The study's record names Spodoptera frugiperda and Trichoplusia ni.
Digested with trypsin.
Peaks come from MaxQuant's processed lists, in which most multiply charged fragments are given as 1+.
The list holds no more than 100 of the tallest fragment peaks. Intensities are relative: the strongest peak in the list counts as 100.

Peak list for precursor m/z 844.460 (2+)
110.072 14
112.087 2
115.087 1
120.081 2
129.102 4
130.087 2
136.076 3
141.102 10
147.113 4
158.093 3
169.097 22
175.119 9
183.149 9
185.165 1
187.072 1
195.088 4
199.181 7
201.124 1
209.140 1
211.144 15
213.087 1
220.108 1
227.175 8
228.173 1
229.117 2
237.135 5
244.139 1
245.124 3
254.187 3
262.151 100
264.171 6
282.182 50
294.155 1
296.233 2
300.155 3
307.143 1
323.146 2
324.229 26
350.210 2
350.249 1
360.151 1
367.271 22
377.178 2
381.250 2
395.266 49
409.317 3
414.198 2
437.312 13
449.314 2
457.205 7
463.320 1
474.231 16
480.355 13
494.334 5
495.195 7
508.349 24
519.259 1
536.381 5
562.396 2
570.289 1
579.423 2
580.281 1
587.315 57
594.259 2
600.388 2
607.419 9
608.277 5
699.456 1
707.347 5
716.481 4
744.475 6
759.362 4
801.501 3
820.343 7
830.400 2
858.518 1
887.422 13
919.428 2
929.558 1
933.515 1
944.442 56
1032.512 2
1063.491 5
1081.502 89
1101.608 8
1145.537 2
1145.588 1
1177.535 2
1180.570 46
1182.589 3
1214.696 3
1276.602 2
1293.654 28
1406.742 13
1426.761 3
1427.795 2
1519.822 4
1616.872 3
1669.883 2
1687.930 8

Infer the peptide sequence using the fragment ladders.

The precursor has m/z 844.460 and charge 2+, which gives a neutral mass of 1686.905 Da.

y ladder, starting at 19.018 for water plus a proton, read from the C-terminus:
y1 175.119: +156.101 = R
y2 262.151: +87.032 = S
y3 377.178: +115.027 = D
y4 474.231: +97.053 = P
y5 587.315: +113.084 = L/I
y7 759.362: +172.047 = possibly D + G (order not shown)
y8 830.400: +71.038 = A
y9 887.422: +57.022 = G
y10 944.442: +57.020 = G
y11 1081.502: +137.060 = H
y12 1180.570: +99.068 = V
y13 1293.654: +113.084 = L/I
y14 1406.742: +113.088 = L/I
y15 1519.822: +113.080 = L/I
y16 1616.872: +97.050 = P
How far from the last y ion to MH+? 71.04 = A

The b ions, taken from the N-terminus, build up from a proton (1.007):
b2 169.097: +168.090 = possibly A + P (order not shown)
b3 282.182: +113.085 = L/I
b4 395.266: +113.084 = L/I
b5 508.349: +113.083 = L/I
b6 607.419: +99.070 = V
b7 744.475: +137.056 = H
b8 801.501: +57.026 = G
b9 858.518: +57.017 = G
b10 929.558: +71.040 = A
b12 1101.608: +172.050 = possibly D + G (order not shown)
b13 1214.696: +113.088 = L/I
b15 1426.761: +212.065 = possibly D + P (order not shown)
Subtract the last b ion from the whole peptide (MH+, less water): 243.14 = possibly D + K, or R + S (order not shown)

Sequence with mass gaps: APLLLVHGGA<172.050>LPDSR. L is written for L/I.

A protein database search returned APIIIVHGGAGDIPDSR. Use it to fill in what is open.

172.050 Da is GD, whose residues add up to 172.048.
Its calculated mass is 1686.905 Da, and the precursor gives 1686.905.

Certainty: very high, 99%
Fragment assignments:
110.07	imm(H)
112.09	imm(R-NH3)
141.10	a2
158.09	y1-NH3
169.10	b2
175.12	y1
183.15	internal PI-CO
195.09	internal HG
199.18	internal II-CO
201.12	internal DI-CO
209.14	internal VH-CO
211.14	internal PI
213.09	internal PD
227.18	internal II
229.12	internal DI
237.14	internal VH
244.14	y2-H2O
245.12	y2-NH3
254.19	a3
262.15	y2
264.17	b3-H2O
282.18	b3
294.16	internal VHG
323.15	internal HGGA
324.23	internal PII
360.15	y3-NH3
367.27	a4
377.18	y3
395.27	b4
437.31	internal PIII
457.21	y4-NH3
474.23	y4
480.36	a5
508.35	b5
536.38	internal PIIIV
570.29	y5-NH3
579.42	a6
587.32	y5
607.42	b6
716.48	a7
744.48	b7
759.36	y7
801.50	b8
830.40	y8
858.52	b9
887.42	y9
929.56	b10
944.44	y10
1063.49	y11-H2O
1081.50	y11
1101.61	b12
1180.57	y12
1214.70	b13
1293.65	y13
1406.74	y14
1426.76	b15
1519.82	y15
1616.87	y16